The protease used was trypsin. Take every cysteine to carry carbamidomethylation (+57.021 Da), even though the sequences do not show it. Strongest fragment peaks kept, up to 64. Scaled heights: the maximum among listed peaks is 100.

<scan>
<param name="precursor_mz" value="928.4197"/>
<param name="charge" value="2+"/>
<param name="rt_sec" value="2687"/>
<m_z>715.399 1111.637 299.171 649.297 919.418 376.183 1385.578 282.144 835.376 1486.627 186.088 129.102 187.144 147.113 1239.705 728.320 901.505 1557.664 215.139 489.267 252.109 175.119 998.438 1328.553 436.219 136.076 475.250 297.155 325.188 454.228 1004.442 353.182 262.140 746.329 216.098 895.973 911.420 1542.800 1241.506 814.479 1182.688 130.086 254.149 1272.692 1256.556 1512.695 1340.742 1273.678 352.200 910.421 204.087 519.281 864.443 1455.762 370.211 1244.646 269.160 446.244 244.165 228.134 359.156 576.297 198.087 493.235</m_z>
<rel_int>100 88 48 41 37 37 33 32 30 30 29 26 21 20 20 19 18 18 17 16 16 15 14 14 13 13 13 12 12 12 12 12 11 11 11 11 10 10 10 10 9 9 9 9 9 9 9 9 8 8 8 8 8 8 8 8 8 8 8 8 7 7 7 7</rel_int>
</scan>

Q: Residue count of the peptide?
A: The peptide is 16 residues long.

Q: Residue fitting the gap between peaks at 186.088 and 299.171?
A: Between the peaks lies a gap of 113.083, matching leucine or isoleucine (L/I), for which the residue mass is 113.084.

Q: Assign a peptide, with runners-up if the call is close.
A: QGLATGSENYWCINDK
Estimated confidence: 99%

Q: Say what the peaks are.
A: 147.113 (y1), 262.140 (y2), 376.183 (y3), 489.267 (y4), 649.297 (y5), 835.376 (y6), 998.438 (y7), 1328.553 (y10), 1385.578 (y11), 1486.627 (y12), 1557.664 (y13), 186.088 (b2), 299.171 (b3), 370.211 (b4), 129.102 (y1-H2O), 130.086 (y1-NH3), 359.156 (y3-NH3), 282.144 (b3-NH3), 352.200 (b4-H2O), 353.182 (b4-NH3), 454.228 (b5-NH3), 919.418 (parent-H2O++), 228.134 (IN internal), 136.076 (immonium Y)
Probably co-isolated: GASVSDTGAPISVPVGDVTK (2+, m/z 928.98): 216.098 (b3), 519.281 (y5), 715.399 (y7), 746.329 (b9), 901.505 (y9), 1111.637 (y11), 1340.742 (y14), 1455.762 (y15), 1542.800 (y16)